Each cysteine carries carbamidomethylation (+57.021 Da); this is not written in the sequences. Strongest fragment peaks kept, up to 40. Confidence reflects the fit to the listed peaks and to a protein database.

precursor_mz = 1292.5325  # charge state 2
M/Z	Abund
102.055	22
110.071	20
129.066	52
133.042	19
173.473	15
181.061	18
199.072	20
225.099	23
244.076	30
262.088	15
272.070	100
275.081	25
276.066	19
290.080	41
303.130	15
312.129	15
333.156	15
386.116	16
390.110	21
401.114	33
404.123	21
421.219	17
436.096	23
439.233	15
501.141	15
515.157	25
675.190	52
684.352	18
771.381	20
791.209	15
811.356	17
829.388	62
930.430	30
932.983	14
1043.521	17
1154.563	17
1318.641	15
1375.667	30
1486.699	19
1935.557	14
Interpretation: ECENCDCLQGFQLTHSLGGGTGSG
Conf.: 90%
Chemical formula: C102H158N32O41S3
Calculated monoisotopic mass: 2583.0424 Da
Error: +3.1 ppm
Intensity explained: 75%
Protein's organism: Mus musculus
Observed mass: 2583.050 Da
Residues whose order the peaks leave open: E1-C2, E3-Q9, F11-Q12, H15-G24
Peaks accounted for: 102.055: a1, 110.071: immonium H, 133.042: immonium C(cam), 225.099: int HS, 262.088: a2, 272.070: b2-H2O, 275.081: int NC, 276.066: int CD, 290.080: b2, 303.130: y4-H2O, 333.156: int QGF, 386.116: int CEN-H2O, 390.110: int NCD, 401.114: b3-H2O, 404.123: int CEN, 436.096: int CDC, 439.233: int LTHS, 515.157: b4-H2O, 675.190: b5-H2O, 791.209: b6-NH3, 811.356: y10-H2O, 829.388: y10, 930.430: y11, 1043.521: y12, 1154.563: y13-NH3, 1318.641: y14, 1375.667: y15, 1486.699: y16-NH3

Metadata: Material from Mus musculus was analysed. The digesting enzyme was trypsin. The instrument was Q Exactive Plus, and the fragmentation method was HCD.